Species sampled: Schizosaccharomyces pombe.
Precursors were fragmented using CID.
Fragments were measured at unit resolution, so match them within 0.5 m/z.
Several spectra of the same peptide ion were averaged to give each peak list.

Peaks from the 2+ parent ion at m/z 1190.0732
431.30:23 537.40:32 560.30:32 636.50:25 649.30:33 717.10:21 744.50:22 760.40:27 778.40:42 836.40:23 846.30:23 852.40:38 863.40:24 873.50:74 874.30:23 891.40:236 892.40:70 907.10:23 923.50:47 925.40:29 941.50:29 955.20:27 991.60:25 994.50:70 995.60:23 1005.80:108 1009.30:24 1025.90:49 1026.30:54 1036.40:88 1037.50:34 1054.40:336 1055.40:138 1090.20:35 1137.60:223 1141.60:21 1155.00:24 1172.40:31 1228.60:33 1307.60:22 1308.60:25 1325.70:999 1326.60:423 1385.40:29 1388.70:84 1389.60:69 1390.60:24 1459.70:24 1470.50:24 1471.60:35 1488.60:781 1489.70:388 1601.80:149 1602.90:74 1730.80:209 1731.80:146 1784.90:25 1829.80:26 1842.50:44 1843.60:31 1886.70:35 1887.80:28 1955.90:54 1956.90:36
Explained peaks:
| m/z | ion |
|---|---|
| 537.40 | y4 |
| 636.50 | y5 |
| 852.40 | y7 |
| 923.50 | y8 |
| 994.50 | y9 |
| 1141.60 | y10 |
| 1228.60 | y11 |
| 1325.70 | y12 |
| 1488.60 | y13 |
| 1601.80 | y14 |
| 1730.80 | y15 |
| 1829.80 | y16 |
| 1090.20 | y19++ |
| 649.30 | b6 |
| 778.40 | b7 |
| 891.40 | b8 |
| 1054.40 | b9 |
| 1955.90 | b18 |
| 1307.60 | y12-H2O |
| 1308.60 | y12-NH3 |
| 1471.60 | y13-NH3 |
| 760.40 | b7-H2O |
| 873.50 | b8-H2O |
| 1036.40 | b9-H2O |
| 863.40 | a8 |
| 892.40 | b8 M+1 |
| 995.60 | y9 M+1 |
| 1037.50 | b9-H2O M+1 |
| 1055.40 | b9 M+1 |
| 1326.60 | y12 M+1 |
| 1489.70 | y13 M+1 |
| 1602.90 | y14 M+1 |
| 1731.80 | y15 M+1 |
| 1956.90 | b18 M+1 |
First choice: AEEYGVEIYPSFAASEVLYNK, probability 0.99
Formula: C110H159N23O36
Calculated monoisotopic mass: 2378.1318 Da
Matched intensity: 80%
Bond coverage: 14 of 20
Protein: Probable electron transfer flavoprotein-ubiquinone oxidoreductase, mitochondrial (SPAC20G8.04c, P87111)
Position in protein: 207-227
Organism: Schizosaccharomyces pombe
Stretches of unproven order: A1-E2, E3-G5, S15-E16, Y19-K21